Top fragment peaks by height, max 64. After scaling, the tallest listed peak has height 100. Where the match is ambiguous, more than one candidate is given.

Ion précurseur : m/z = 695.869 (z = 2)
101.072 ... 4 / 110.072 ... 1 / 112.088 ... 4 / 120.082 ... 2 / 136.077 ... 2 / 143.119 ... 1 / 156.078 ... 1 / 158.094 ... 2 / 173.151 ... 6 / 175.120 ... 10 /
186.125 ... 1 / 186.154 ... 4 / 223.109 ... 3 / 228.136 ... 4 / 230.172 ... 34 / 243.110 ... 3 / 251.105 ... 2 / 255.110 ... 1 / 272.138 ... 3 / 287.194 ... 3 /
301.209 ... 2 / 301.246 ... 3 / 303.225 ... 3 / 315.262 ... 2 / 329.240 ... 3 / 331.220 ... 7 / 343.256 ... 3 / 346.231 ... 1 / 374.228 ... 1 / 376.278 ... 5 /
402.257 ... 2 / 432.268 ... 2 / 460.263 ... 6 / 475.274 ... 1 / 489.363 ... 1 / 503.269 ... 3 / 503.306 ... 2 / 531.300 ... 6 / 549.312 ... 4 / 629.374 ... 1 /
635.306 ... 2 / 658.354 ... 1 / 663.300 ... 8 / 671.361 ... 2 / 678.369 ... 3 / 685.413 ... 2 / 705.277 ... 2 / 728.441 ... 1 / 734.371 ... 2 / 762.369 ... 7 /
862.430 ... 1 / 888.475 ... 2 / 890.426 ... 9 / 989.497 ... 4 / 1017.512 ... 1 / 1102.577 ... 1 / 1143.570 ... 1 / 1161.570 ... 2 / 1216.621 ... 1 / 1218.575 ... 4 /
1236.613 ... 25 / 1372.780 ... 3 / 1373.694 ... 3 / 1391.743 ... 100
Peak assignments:
ion	m/z
immonium Q	101.072
immonium R-NH3	112.088
y1-NH3+	158.094
y1+	175.120
whole tag	230.172
y2-NH3+	272.138
b1+	287.194
a2+	346.231
b2+	374.228
a3+	475.274
b3+	503.269
y5+	629.374
a4+	635.306
b4+	663.300
y6+	728.441
a5+	734.371
b5+	762.369
a6+	862.430
y7+	888.475
b6+	890.426
b7+	989.497
y8+	1017.512
b8+	1102.577
b9+	1216.621
Peptide call: [TMT6plex]-GSEC[Carbamidomethyl]VQVLNR
Assignment confidence: almost certain, 99%
Close rivals: nothing close
Modifications: a TMT 6/10/11-plex tag on the N-terminus and carbamidomethylation on C4
Formula: C54[13C]4H100N17[15N]O19S
Calculated mass: 1389.7237 Da
Share of listed intensity explained: 32%
Cleavages seen: 9 of 9
Protein's organism: Cupriavidus necator
Specificity: one end was not made by the enzyme
Order not fixed by the main ion series: none

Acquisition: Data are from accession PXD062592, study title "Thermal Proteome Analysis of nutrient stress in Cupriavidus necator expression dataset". Source organism: Cupriavidus necator H16. Sample conditions: strain: H16; material: cells. The digestion used trypsin. For these measurements the instrument was Q Exactive. Peaks come from MaxQuant's processed lists, in which most multiply charged fragments are given as 1+.